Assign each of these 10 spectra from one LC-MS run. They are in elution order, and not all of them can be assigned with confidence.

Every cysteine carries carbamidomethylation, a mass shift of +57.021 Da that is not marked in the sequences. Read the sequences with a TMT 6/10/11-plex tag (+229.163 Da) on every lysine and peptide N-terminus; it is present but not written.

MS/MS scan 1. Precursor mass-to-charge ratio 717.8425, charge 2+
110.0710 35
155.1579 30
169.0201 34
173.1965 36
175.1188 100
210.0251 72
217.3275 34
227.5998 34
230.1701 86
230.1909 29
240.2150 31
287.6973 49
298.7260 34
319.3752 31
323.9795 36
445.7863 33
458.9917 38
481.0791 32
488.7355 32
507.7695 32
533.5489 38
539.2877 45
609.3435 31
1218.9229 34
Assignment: unassigned

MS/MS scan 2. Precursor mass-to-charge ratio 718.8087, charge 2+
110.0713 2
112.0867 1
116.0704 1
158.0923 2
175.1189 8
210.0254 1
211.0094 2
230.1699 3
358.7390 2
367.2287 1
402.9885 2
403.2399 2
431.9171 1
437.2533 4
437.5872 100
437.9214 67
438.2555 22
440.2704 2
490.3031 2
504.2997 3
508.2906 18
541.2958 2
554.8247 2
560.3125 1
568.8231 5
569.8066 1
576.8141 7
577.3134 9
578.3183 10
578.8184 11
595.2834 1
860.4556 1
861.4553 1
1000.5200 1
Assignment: unassigned

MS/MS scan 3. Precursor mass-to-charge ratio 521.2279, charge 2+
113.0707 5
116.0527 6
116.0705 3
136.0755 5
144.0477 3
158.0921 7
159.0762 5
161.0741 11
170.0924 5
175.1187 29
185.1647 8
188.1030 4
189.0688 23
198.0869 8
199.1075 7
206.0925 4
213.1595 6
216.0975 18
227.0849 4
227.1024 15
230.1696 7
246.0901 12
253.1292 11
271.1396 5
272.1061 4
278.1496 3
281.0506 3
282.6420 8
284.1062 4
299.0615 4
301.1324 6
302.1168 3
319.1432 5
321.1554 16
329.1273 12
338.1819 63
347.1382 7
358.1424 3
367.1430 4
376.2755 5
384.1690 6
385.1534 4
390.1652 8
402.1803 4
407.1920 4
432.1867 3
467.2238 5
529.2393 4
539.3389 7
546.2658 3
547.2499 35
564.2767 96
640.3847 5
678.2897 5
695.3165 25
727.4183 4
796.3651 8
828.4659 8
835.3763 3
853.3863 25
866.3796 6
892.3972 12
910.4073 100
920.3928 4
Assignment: not identified

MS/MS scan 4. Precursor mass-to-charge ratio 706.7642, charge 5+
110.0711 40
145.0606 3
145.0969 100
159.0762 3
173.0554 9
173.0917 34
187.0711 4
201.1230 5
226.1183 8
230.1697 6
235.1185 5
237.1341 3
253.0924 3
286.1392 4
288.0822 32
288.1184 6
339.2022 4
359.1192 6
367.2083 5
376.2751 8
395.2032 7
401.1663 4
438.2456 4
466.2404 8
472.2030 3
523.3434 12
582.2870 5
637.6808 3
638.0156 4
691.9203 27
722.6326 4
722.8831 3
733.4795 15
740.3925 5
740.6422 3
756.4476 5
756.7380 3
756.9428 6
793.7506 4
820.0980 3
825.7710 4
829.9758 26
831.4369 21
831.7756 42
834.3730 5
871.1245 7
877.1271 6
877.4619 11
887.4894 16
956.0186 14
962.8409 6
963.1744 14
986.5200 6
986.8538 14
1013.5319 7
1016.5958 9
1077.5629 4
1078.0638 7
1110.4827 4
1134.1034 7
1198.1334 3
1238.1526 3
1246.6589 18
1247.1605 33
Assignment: none found

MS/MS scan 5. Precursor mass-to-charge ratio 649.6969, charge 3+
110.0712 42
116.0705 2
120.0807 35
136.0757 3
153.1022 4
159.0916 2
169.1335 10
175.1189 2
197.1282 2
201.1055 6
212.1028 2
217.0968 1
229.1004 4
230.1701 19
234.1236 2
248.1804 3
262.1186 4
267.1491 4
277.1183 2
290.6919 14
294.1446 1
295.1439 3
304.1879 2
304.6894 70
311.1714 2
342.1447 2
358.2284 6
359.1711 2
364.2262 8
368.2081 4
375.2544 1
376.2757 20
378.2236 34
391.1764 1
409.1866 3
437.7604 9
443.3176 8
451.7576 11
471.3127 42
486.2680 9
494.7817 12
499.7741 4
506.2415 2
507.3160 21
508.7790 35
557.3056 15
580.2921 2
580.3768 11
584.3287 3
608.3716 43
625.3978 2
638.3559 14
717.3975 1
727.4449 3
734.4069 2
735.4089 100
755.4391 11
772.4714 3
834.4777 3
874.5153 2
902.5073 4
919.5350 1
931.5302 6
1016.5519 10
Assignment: unidentified

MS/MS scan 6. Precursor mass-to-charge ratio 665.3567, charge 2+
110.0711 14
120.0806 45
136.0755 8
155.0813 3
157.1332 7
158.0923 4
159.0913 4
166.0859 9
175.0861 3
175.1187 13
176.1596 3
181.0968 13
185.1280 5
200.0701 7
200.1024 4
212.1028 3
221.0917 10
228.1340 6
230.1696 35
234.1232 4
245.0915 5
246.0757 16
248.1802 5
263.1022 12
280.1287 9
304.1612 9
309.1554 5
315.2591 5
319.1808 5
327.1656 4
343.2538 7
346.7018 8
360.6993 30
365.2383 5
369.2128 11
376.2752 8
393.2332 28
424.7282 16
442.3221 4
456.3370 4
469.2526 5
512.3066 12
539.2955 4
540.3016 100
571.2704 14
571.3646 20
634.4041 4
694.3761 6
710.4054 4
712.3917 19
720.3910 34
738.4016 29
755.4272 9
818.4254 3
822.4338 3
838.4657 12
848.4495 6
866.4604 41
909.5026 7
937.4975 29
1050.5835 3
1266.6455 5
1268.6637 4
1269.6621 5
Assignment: not identified

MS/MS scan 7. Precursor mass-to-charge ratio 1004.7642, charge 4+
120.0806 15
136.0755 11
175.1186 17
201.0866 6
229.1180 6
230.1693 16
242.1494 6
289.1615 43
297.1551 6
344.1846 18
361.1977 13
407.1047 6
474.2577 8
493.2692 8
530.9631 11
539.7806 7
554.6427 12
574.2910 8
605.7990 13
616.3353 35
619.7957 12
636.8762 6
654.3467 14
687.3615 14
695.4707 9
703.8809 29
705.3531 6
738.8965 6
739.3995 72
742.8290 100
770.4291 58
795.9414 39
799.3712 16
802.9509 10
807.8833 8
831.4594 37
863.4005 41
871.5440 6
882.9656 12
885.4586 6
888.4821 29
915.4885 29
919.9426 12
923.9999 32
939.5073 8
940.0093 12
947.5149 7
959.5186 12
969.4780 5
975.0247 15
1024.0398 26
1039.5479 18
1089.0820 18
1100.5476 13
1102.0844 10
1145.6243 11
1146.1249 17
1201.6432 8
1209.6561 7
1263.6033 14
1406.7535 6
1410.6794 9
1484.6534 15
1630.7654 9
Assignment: no reliable match

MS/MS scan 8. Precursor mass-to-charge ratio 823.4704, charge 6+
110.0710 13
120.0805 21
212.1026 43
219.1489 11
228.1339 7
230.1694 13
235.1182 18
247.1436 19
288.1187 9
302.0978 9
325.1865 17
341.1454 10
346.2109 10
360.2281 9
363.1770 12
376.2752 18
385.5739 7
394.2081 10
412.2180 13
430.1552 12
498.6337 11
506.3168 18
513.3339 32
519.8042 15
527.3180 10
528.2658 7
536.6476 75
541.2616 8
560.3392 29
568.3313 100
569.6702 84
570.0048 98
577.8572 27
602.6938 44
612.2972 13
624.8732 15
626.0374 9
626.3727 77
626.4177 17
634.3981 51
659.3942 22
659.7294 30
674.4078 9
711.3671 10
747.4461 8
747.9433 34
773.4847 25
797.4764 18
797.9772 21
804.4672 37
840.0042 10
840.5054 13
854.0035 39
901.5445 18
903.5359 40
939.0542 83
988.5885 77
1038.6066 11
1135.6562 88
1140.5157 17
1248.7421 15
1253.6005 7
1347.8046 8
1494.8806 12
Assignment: not identified

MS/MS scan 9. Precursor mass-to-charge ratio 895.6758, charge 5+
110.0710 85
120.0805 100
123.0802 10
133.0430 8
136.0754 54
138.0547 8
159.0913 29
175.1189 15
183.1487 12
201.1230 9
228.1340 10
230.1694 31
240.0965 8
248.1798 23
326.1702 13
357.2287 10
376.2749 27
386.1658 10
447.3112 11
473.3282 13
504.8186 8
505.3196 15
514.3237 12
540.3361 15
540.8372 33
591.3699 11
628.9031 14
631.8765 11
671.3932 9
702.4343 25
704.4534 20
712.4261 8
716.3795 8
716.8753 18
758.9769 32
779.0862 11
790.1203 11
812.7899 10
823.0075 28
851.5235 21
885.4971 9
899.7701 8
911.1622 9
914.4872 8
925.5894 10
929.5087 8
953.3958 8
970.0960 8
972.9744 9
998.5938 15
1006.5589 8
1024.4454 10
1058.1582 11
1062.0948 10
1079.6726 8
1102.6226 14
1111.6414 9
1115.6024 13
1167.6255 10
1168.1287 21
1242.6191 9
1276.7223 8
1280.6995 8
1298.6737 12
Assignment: no reliable match

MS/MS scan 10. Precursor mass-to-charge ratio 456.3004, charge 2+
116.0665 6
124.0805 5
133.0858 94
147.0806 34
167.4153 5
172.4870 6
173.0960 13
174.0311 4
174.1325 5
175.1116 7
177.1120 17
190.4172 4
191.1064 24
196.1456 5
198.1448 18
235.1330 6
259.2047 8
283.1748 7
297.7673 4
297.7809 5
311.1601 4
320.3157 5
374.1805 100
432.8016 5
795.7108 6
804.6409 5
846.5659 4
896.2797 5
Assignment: none found

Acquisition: The sample was prepared from Mus musculus. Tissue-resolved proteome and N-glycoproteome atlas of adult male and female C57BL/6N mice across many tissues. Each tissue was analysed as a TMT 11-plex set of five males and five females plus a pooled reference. The sample: strain: C57BL/6N; sex: male and female mixed in TMT set. Digested with trypsin. Mass spectrometer Orbitrap Exploris 240, fragmentation HCD.